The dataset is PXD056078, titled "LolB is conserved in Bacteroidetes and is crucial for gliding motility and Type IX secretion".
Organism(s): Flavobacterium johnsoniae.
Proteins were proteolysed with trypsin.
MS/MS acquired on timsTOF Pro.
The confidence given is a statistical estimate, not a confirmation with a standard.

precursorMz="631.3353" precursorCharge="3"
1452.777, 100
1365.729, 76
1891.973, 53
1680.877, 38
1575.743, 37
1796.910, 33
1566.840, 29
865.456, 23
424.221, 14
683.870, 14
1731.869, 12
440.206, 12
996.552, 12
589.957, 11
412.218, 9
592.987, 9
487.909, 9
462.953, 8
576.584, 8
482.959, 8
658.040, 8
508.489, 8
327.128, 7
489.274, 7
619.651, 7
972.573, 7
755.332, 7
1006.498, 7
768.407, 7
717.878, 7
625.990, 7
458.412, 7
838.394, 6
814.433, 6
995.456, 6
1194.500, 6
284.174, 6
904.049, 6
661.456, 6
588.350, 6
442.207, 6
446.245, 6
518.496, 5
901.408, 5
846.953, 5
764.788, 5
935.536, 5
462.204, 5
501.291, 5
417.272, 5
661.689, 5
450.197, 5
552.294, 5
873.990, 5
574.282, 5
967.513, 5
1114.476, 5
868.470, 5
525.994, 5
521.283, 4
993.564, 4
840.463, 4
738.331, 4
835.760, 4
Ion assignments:
y6 768.407
y7 +P 865.456
y8 +K 993.564
y11 +PFQ 1365.729
y12 +S 1452.777
y14^2 +NI 840.463
y15^3 +P 592.987
b3 +DPN 327.128
b4 +I 440.206
y7-H2O^2 424.221
y12-H2O^2 717.878
a4 412.218
prec 1891.973
Putative IDs:
1. DPNISPFQKPTFITMR 0.90
Modifications: none
Monoisotopic mass: 1890.9662 Da
Precursor error: +9.4 ppm
Bond coverage: 8 of 15
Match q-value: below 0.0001
Protein match: DNA mismatch repair protein MutL (mutL, A5FNH2)
Location: 619-634
Measured neutral mass: 1890.984 Da